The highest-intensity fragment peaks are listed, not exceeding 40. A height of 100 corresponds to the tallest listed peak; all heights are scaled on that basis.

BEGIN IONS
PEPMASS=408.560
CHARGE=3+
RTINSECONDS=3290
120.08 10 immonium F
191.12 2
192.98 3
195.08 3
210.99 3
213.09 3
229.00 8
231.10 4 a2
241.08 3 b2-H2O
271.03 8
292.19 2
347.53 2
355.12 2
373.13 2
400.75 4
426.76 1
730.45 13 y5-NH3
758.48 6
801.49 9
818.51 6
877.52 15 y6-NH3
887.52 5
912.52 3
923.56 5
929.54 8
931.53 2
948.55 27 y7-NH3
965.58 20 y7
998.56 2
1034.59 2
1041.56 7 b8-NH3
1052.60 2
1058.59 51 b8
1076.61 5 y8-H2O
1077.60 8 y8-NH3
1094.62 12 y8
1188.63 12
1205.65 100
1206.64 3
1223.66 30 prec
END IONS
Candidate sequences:
  EEAFLRRRF - fairly high
Theoretical neutral mass: 1222.6571 Da
Matched intensity: 50%
Backbone bonds with an ion: 3 of 8

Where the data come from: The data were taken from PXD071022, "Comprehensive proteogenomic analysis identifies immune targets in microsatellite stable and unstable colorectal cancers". The biological material was derived from Homo sapiens. Conditions of this sample: material: primary tumor tissue (rectum); clinical group: rectum adenocarcinoma; extract: HLA class I peptides (W6/32 immunoprecipitation). No digest: the peptides were measured without adding a protease. Instrument: Orbitrap Ascend.